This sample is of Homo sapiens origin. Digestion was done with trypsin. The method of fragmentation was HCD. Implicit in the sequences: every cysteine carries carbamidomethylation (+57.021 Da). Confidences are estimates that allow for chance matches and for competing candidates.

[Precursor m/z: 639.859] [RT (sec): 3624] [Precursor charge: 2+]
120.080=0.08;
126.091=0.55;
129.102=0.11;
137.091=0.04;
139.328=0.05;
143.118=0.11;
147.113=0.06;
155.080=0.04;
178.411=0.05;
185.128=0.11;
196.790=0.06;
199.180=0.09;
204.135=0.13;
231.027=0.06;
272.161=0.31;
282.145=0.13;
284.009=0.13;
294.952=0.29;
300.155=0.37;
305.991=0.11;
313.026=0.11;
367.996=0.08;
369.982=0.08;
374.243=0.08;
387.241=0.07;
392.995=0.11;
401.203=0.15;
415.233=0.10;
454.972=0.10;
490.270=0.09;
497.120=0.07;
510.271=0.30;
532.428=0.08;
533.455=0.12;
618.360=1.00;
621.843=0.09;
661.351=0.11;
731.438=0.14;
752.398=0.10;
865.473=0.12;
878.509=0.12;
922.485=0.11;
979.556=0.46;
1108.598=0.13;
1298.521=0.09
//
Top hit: [Acetyl]-KETFIPFGIGK, 98%
Calculated monoisotopic mass: 1277.7020 Da
Intensity explained: 52%
Bonds covered: 8 of 10
From protein: Cytochrome P450 2U1 (CYP2U1, Q7Z449)
Organism: Homo sapiens
Fragment ions:
147.113	y1 +K
204.135	y2 +G
374.243	y4 +GI
618.360	y6 +PF
731.438	y7 +I
878.509	y8 +F
979.556	y9 +T
1108.598	y10 +E
300.155	b2 +[Acetyl]-KE
401.203	b3 +T
661.351	b5 +FI
129.102	y1-H2O
282.145	b2-H2O
143.118	a1
272.161	a2
415.233	IPFG internal
120.080	immonium F